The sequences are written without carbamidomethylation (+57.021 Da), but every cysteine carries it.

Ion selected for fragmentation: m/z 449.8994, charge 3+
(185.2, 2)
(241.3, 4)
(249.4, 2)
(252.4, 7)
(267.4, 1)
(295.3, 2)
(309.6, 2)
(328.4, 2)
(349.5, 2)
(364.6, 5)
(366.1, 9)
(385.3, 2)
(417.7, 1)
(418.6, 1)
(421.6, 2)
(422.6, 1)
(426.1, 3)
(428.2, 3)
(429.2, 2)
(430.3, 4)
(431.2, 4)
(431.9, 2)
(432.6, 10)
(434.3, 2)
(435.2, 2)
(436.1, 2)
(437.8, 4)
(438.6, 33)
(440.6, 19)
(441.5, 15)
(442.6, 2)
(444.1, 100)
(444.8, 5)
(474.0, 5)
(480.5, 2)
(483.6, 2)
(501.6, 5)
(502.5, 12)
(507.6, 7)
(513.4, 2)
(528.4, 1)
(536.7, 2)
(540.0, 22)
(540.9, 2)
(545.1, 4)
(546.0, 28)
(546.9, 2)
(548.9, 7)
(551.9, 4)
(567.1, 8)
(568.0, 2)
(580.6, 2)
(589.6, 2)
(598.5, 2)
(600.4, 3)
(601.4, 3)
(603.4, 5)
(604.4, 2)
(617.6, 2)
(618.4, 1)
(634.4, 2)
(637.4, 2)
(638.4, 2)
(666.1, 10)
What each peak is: {"b7^2 or y6^2": 366.1, "y7^2": 430.3, "parent-H2O^3": 444.1, "y9^2": 502.5, "b10-H2O^2": 540.0, "y10^2": 546.0}
Candidate peptides:
- QESGSEIHVEVK(+6.02): 99%
Calculated mass: 1346.6773 Da
Precursor mass error: -0.7 ppm
Explained intensity: 43%
Bond coverage: 3 of 11
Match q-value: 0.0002
Protein: Proliferation marker protein Ki-67 (MKI67, P46013)
Position in protein: 561-572
Organism: Homo sapiens
Measured neutral mass: 1346.676 Da
Residues whose order the peaks leave open: Q1-E2, G4-S5, E6-K12

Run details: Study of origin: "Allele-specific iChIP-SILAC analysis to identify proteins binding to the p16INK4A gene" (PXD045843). The sample under study is from Homo sapiens. Insertional ChIP (iChIP) was used to identify proteins binding to the p16INK4A gene in the human colon cancer cell line HCT116. A LexA-binding element was knocked into the p16INK4A promoter, a 3xFLAG-tagged LexA DNA-binding domain was expressed, and heavy and light SILAC-labelled cells were mixed, immunoprecipitated with anti-FLAG and analysed by LC-MS/MS. The digesting enzyme was trypsin. These are CID spectra acquired on LTQ Orbitrap Velos. Low-resolution MS/MS; allow 0.5 m/z on fragment masses.